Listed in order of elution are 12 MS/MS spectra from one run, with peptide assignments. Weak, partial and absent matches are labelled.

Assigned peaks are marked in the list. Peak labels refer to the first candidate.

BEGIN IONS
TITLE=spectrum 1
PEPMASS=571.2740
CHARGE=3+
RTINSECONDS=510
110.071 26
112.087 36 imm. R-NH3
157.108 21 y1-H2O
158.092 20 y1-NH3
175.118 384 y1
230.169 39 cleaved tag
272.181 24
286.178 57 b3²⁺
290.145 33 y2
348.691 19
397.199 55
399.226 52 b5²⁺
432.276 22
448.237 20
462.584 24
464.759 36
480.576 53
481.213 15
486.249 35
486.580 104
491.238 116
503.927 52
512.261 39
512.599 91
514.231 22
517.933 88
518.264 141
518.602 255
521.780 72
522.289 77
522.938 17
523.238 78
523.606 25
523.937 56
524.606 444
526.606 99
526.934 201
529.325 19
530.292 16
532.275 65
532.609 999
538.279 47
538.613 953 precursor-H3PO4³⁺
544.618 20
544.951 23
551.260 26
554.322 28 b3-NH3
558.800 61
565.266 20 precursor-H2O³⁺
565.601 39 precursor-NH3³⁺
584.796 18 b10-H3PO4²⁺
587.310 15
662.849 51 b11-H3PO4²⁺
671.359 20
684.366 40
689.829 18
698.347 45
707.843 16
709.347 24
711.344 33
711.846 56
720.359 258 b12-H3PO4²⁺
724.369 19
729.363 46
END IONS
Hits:
1. (+229.16)-ANRPEGGS(+79.97)TSRDR, less likely, 35%
2. (+229.16)-ANRPEGGSTS(+79.97)RDR, less likely, 35%
3. (+229.16)-ANRPEGGST(+79.97)SRDR, less likely, 15%

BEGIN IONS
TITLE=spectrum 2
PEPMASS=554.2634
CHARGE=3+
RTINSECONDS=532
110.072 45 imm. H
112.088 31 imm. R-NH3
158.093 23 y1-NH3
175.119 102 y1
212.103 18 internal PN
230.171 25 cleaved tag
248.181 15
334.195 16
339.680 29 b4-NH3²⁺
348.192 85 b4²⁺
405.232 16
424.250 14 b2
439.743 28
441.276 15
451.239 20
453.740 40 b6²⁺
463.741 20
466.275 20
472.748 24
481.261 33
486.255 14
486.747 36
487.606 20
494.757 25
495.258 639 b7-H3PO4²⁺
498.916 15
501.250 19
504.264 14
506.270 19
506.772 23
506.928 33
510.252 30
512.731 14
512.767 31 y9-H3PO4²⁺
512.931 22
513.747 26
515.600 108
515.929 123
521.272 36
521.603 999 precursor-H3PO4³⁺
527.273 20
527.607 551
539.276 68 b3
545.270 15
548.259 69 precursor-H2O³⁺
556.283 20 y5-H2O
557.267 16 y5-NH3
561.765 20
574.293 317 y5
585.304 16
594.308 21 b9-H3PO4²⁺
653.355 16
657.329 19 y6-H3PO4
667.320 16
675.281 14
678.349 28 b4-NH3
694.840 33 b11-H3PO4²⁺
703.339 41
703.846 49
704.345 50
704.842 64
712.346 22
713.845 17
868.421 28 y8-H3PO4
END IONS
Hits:
1. (+229.16)-GHDRPNT(+79.97)PTSNR, almost certain, 99%

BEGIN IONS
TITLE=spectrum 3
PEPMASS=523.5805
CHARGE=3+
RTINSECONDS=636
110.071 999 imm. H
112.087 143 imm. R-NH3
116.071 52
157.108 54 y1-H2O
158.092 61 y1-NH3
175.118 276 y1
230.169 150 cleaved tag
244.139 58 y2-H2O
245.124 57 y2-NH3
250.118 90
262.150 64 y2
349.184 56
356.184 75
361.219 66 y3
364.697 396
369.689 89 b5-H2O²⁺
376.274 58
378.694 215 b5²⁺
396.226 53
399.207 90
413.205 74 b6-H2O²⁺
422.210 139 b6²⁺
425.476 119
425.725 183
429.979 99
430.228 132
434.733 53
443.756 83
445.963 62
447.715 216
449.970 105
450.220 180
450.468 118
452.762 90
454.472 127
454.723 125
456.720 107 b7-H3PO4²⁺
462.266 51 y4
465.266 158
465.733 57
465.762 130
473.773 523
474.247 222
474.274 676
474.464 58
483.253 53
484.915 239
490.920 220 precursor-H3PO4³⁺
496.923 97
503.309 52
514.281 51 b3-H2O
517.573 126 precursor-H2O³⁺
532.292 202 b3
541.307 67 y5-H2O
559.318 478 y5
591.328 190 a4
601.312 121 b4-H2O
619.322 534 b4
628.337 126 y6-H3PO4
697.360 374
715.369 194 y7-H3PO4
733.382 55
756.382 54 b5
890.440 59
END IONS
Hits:
1. (+229.16)-TSNSHSS(+79.97)PTVSR, almost certain, 98%

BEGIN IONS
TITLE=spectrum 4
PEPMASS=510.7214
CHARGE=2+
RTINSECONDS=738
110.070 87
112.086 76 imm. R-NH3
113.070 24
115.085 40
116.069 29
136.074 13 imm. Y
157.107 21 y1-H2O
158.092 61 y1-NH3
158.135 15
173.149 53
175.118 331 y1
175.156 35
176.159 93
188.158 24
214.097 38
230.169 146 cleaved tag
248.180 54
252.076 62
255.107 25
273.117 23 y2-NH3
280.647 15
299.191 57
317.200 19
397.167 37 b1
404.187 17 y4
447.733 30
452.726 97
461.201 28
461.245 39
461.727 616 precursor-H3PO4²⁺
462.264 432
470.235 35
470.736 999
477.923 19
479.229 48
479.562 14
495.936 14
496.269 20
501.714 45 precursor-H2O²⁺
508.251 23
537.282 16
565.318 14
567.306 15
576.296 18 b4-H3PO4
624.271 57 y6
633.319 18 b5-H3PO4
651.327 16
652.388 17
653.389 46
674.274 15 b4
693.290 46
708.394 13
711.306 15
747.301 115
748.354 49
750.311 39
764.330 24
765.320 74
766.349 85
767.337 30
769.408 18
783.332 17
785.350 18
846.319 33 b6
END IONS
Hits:
1. (+229.16)-S(+79.97)YGGGDR, almost certain, 99%

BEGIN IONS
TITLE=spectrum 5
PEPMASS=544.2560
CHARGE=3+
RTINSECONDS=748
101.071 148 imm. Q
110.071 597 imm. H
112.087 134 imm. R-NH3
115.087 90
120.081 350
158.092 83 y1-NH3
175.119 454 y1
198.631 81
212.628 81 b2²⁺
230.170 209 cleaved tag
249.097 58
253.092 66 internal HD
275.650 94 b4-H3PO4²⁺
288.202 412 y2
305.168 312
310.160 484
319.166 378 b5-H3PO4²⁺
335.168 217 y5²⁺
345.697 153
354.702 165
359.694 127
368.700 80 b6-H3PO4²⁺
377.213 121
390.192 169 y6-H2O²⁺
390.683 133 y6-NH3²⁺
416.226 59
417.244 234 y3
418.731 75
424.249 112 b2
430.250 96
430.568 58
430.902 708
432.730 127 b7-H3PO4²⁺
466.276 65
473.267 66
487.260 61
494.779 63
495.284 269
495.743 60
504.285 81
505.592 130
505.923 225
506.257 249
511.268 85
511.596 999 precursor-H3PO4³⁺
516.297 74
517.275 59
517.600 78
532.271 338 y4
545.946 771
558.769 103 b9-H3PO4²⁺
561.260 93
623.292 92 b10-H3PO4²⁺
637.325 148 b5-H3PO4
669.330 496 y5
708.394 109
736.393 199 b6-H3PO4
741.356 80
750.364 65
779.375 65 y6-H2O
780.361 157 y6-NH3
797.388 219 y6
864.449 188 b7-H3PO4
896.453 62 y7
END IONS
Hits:
1. (+229.16)-GHGS(+79.97)SVQHDELR, more likely than not, 65%
2. (+229.16)-GHGSS(+79.97)VQHDELR, less likely, 30%

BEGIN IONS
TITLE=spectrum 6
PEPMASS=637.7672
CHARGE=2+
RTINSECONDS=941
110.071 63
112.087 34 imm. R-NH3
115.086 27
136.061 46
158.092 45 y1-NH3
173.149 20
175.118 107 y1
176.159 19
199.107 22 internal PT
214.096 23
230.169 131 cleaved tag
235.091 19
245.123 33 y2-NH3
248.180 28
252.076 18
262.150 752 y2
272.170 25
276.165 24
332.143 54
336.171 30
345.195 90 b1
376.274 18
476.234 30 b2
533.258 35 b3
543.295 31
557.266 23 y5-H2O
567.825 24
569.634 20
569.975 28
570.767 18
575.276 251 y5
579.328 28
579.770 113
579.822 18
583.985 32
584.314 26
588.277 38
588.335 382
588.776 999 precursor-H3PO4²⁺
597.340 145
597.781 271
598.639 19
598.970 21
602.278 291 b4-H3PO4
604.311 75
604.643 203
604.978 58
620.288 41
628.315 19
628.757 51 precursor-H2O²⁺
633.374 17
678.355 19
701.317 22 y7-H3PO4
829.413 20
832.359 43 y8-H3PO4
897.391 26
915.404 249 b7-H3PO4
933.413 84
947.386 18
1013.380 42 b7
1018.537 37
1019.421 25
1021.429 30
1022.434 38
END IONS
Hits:
1. (+229.16)-DMGS(+79.97)PTDSR, highly likely, 95%

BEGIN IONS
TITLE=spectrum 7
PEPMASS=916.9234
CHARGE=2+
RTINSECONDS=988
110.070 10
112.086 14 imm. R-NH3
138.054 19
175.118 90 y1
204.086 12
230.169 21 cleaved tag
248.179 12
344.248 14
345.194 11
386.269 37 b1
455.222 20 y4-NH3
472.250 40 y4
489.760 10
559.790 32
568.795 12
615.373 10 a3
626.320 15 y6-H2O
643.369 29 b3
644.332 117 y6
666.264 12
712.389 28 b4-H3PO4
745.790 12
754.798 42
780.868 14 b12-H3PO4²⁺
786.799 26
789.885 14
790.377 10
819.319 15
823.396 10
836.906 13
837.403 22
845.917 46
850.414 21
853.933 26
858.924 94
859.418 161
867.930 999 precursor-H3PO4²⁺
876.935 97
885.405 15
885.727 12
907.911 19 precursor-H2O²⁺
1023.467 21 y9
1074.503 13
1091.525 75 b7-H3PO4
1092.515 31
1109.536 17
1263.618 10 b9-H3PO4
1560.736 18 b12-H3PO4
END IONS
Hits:
1. (+229.16)-RQES(+79.97)YTDATPAER, highly likely, 90%
2. (+229.16)-RQESYTDAT(+79.97)PAER, less likely, 5%

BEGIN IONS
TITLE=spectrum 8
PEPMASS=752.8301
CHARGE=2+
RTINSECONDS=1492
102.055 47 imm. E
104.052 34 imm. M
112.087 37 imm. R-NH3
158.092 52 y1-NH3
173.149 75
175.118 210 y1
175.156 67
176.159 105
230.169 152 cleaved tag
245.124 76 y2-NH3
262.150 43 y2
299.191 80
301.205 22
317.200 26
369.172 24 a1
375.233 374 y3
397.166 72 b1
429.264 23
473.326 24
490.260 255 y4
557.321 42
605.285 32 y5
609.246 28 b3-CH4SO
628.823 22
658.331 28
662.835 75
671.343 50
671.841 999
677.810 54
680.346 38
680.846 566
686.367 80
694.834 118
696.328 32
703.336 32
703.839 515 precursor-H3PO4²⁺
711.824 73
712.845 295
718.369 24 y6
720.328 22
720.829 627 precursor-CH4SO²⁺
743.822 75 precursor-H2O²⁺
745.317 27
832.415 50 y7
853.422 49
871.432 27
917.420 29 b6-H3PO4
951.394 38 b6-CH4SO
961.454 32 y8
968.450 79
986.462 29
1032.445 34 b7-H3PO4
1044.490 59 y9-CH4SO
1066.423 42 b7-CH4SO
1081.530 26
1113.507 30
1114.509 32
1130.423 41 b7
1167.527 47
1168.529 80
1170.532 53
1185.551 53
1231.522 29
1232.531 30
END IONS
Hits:
1. (+229.16)-S(+79.97)M(+15.99)ENLDDISR, almost certain, 99%

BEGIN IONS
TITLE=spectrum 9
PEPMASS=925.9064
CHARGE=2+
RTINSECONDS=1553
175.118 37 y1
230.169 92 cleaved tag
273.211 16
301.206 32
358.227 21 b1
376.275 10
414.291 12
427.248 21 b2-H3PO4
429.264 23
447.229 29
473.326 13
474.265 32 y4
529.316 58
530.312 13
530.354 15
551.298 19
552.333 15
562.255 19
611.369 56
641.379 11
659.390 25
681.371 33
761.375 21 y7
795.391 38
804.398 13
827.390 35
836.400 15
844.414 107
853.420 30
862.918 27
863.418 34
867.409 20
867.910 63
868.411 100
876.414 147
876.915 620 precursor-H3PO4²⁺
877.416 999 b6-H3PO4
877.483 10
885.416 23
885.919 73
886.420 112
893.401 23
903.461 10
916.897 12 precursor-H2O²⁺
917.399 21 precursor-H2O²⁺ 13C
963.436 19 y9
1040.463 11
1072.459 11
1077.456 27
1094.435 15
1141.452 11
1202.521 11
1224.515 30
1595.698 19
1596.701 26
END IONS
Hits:
1. (+229.16)-QS(+79.97)FTDSDTADEAVR, more likely than not, 75%
2. (+229.16)-QSFT(+79.97)DSDTADEAVR, less likely, 20%

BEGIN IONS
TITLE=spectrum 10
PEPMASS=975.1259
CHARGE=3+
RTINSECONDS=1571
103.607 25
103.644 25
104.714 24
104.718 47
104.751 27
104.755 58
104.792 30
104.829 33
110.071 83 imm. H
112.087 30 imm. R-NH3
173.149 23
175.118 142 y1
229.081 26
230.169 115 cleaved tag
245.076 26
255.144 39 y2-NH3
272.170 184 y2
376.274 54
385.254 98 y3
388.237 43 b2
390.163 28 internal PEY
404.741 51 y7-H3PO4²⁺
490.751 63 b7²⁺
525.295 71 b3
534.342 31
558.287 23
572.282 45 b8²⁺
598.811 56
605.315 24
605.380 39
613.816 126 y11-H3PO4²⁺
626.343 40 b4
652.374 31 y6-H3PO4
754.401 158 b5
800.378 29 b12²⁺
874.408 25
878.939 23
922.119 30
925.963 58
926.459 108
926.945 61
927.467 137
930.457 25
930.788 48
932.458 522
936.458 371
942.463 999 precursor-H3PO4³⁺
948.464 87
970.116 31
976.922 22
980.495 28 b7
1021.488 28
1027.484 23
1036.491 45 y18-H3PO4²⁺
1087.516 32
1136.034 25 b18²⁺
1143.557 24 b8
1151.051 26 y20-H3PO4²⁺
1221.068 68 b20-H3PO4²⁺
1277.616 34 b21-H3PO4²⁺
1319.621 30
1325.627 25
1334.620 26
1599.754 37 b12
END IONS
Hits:
1. (+229.16)-GTHTQPEYVNQDMASERPS(+79.97)TLPR, about even, 60%
2. (+229.16)-GTHTQPEYVNQDMASERPST(+79.97)LPR, less likely, 35%

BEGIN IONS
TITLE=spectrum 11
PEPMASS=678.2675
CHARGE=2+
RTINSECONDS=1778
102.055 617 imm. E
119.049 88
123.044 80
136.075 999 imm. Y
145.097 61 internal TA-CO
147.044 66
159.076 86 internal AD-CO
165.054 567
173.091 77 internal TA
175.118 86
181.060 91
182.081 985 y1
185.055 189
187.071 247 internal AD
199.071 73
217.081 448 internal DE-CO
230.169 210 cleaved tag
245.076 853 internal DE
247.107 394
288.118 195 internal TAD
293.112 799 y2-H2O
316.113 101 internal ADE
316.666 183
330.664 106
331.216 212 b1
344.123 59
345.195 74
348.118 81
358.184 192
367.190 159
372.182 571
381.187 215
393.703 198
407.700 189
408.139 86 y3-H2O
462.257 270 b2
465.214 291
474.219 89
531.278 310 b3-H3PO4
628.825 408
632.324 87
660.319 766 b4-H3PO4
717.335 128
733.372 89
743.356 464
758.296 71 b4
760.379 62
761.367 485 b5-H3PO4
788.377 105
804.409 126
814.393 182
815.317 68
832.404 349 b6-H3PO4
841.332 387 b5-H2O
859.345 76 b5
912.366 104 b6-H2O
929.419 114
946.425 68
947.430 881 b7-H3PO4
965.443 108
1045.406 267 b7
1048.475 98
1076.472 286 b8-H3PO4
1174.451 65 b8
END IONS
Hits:
1. (+229.16)-TMS(+79.97)ETADEY, almost certain, 99%

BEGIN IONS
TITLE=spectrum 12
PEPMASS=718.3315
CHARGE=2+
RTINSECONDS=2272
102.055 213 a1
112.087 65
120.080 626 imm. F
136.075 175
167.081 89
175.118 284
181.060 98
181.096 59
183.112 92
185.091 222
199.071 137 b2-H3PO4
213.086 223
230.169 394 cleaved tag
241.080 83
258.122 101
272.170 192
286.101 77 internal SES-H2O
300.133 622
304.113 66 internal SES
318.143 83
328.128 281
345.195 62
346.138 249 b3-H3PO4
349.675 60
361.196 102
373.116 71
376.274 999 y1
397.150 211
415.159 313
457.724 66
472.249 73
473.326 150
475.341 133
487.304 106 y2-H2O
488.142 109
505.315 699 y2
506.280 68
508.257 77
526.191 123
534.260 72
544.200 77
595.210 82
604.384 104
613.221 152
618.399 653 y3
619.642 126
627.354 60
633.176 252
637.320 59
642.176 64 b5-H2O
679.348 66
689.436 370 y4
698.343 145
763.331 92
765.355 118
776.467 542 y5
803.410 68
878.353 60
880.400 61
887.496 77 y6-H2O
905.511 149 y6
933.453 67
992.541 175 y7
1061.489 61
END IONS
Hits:
1. (+42.01)-SS(+79.97)FSESALEK(+229.16), more likely than not, 70%
2. (+42.01)-S(+79.97)SFSESALEK(+229.16), less likely, 30%

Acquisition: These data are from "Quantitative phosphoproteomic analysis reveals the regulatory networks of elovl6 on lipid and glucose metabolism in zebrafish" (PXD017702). Species sampled: Danio rerio. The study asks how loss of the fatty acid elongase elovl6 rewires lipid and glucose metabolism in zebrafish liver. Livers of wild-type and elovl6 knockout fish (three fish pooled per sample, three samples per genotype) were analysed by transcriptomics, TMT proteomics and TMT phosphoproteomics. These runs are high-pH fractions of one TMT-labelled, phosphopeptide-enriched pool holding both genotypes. Conditions of this sample: material: liver; extract: IMAC phosphopeptide enrichment; tmt mix: wild type and elovl6 knockout livers. Digested with trypsin. Data were collected with HCD fragmentation on Q Exactive Plus.